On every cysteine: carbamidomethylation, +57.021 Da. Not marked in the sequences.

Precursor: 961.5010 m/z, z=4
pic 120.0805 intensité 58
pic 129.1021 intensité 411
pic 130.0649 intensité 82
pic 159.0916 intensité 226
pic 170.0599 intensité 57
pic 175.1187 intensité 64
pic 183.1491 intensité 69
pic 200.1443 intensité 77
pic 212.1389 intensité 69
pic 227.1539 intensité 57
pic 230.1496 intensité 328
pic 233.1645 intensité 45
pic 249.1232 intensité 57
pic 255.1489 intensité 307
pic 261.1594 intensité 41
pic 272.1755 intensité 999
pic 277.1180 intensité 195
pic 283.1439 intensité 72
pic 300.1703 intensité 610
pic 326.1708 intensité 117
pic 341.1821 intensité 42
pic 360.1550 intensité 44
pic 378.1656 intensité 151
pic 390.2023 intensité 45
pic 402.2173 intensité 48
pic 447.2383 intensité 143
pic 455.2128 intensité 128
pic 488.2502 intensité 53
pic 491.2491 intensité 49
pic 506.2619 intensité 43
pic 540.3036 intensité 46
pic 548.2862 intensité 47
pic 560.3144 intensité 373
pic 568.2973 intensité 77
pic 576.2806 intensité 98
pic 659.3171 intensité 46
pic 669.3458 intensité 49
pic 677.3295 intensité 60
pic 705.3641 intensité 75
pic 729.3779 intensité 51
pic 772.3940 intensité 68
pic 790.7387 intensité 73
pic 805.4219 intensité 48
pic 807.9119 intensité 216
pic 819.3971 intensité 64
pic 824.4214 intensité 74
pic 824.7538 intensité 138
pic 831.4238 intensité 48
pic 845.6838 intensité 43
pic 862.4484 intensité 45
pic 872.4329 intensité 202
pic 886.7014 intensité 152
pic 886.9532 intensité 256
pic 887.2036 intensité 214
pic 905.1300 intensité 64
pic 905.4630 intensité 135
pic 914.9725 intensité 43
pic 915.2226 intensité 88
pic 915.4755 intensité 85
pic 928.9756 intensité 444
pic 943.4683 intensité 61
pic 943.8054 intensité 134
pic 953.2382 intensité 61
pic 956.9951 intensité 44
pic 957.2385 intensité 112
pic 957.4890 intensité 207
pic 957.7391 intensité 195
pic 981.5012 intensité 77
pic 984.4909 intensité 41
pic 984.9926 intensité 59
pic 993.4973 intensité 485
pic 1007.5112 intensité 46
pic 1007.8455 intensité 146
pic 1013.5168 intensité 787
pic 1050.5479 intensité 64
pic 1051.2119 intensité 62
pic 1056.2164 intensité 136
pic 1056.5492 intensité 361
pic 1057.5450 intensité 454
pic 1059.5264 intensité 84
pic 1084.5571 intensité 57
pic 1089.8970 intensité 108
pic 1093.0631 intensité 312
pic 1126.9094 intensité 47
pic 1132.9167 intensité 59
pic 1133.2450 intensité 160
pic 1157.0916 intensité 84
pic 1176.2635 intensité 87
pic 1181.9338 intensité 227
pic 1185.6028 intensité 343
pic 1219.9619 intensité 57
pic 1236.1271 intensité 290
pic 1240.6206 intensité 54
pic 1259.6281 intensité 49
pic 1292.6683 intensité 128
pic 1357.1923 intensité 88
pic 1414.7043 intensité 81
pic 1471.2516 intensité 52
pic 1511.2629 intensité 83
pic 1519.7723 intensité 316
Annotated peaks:
175.12 y1
560.31 y5
819.40 y8
772.39 y15²⁺
807.91 y16²⁺
872.43 y17²⁺
928.98 y18²⁺
993.50 y19²⁺
1057.55 y20²⁺
705.36 y20³⁺
1093.06 y21²⁺
1157.09 y22²⁺
1185.60 y23²⁺
790.74 y23³⁺
1236.13 y24²⁺
824.42 y24³⁺
1292.67 y25²⁺
1357.19 y26²⁺
905.13 y26³⁺
1414.70 y27²⁺
943.47 y27³⁺
1471.25 y28²⁺
1519.77 y29²⁺
1013.52 y29³⁺
1056.22 y30³⁺
1089.90 y31³⁺
1132.92 y32³⁺
1181.93 y33³⁺
886.70 y33⁴⁺
914.97 y34⁴⁺
300.17 b2
447.24 b3
576.28 b4
677.33 b5
805.42 b6
1259.63 b10
1050.55 b18²⁺
984.49 y19-H2O²⁺
1084.56 y21-NH3²⁺
1511.26 y29-NH3²⁺
659.32 b5-H2O
272.18 a2
548.29 a4
957.00 precursor-H2O⁴⁺
957.24 precursor-NH3⁴⁺
212.14 internal TK-H2O
230.15 internal TK
233.16 internal LF-CO
249.12 internal FE-CO
261.16 internal LF
277.12 internal FE
326.17 internal PLD
360.16 internal FET-H2O
378.17 internal FET
390.20 internal LFE
455.21 internal PLDE
491.25 internal LFET
506.26 internal FETK
568.30 internal PLDEL
669.35 internal PLDELT
120.08 imm F
159.09 imm W
824.75 y24³⁺ isotope
886.95 y33⁴⁺ isotope
887.20 y33⁴⁺ 2nd isotope
905.46 y26³⁺ isotope
915.22 y34⁴⁺ isotope
915.48 y34⁴⁺ 2nd isotope
943.81 y27³⁺ isotope
957.49 precursor-NH3⁴⁺ isotope
957.74 precursor-NH3⁴⁺ 2nd isotope
984.99 y19-H2O²⁺ isotope
1056.55 y30³⁺ isotope
1133.25 y32³⁺ isotope
Candidate: WLFETKPLDELTGQAKELEATVREPAASGDVQGTR [0.99]
Calculated monoisotopic mass: 3841.9486 Da
Error: +6.8 ppm
Intensity explained: 85%
Bonds covered: 23 of 34
Species: Homo sapiens
Observed mass: 3841.975 Da
Residues the ladder does not order: T21-A27, S28-D30, V31-T34

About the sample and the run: Source organism: Homo sapiens. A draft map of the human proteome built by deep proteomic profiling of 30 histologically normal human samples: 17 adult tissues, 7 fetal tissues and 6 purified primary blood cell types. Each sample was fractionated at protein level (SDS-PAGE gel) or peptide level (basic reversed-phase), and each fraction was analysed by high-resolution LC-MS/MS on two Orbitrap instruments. Sample details: clinical group: histologically normal; time: fetal; material: heart; extract: basic reversed-phase peptide fractionation; method: basic reversed-phase fractionation, LTQ Orbitrap Elite; fraction: 21. The proteins had been digested by trypsin. How were the ions fragmented? By HCD.